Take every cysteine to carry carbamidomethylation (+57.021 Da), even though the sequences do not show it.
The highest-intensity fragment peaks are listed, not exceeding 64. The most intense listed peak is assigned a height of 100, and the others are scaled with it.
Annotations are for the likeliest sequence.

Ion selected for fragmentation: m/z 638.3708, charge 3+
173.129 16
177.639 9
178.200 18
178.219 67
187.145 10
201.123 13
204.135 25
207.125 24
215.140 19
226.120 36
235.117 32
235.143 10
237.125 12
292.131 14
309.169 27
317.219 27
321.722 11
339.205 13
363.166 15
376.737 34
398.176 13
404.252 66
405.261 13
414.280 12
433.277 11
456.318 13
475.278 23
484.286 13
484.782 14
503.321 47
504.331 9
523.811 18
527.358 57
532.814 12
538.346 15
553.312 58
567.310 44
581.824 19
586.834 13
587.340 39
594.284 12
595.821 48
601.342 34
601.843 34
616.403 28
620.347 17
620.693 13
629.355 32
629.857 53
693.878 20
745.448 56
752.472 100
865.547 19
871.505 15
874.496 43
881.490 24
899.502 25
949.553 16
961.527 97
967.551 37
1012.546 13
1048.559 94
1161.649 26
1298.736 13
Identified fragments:
y2+ +GK	204.135
y3+ +L	317.219
y4+ +S	404.252
y5+ +V	503.321
y6+ +L	616.403
y7+ +E	745.448
y8+ +E	874.496
y9+ +S	961.527
y10+ +S	1048.559
y11+ +L	1161.649
y13++ +PQ	693.878
b2+ +LT	215.140
b4+ +KI	456.318
b5+ +A	527.358
b7+ +PQ	752.472
b7++	376.737
b8+ +L	865.547
b8++	433.277
a2+	187.145
internal-LS-CO	173.129
internal-LS	201.123
internal-PQ	226.120
internal-PQL	339.205
What it could be:
  LTKIAPQLSSEELVSLGK [0.99]
Elemental formula: C85H149N21O28
Calculated mass: 1912.0881 Da
Precursor mass error: +1.3 ppm
Matched intensity: 48%
Cleavages seen: 13 of 17
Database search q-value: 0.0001
Order not shown by the fragments: L1-T2, K3-I4, P6-Q7, G17-K18

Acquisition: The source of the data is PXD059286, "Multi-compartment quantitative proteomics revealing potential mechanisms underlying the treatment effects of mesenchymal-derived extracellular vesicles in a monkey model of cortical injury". Species sampled: Macaca mulatta. Sample details: material: depleted plasma; health: cortical injury of primary motor cortex; time: 14 days after injury (before second infusion). Proteolytic enzyme: trypsin. The measurements used Orbitrap Fusion Lumos as the mass spectrometer and HCD for fragmentation.